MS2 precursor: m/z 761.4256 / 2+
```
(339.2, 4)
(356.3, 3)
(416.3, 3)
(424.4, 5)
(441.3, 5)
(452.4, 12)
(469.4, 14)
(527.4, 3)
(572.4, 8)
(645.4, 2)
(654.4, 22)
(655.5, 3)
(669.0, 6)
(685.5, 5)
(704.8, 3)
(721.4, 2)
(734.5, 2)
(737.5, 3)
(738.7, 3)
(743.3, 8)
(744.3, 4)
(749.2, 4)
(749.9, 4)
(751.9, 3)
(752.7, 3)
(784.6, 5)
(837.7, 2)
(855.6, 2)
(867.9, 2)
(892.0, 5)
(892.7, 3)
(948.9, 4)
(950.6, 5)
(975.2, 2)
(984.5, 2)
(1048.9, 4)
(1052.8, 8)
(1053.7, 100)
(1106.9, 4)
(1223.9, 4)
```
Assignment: ANIGIPTAVIGVC[Carbamidomethyl]AR[Label:13C(6)15N(4)] - very strong, 99%
Monoisotopic mass: 1520.8373 Da
Precursor error: -0.4 ppm
Matched intensity: 65%
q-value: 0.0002
From protein: Glutamyl-aminopeptidase (NWMN_1638, A0A0H3KH34)
Position in protein: 305-319
Taxon: Staphylococcus aureus
Stretches of unproven order: A1-N2, P6-T7, G11-V12, C13-R15
What each peak is:
339.2 b4-NH3
356.3 b4
416.3 y3
441.3 a5
452.4 b5-NH3
469.4 b5
527.4 y10^2
572.4 y5
669.0 y13^2
685.5 y6
784.6 y7
837.7 b9
855.6 y8
950.6 b10
1053.7 y10
1106.9 b12
1223.9 y12

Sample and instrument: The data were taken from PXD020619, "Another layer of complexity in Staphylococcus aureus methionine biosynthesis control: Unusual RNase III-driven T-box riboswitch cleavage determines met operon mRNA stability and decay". The sample originates from Staphylococcus aureus subsp. aureus str. Newman. Enzymatic digestion was performed using trypsin. These are CID spectra. The fragment scans are low resolution (about ±0.5 m/z).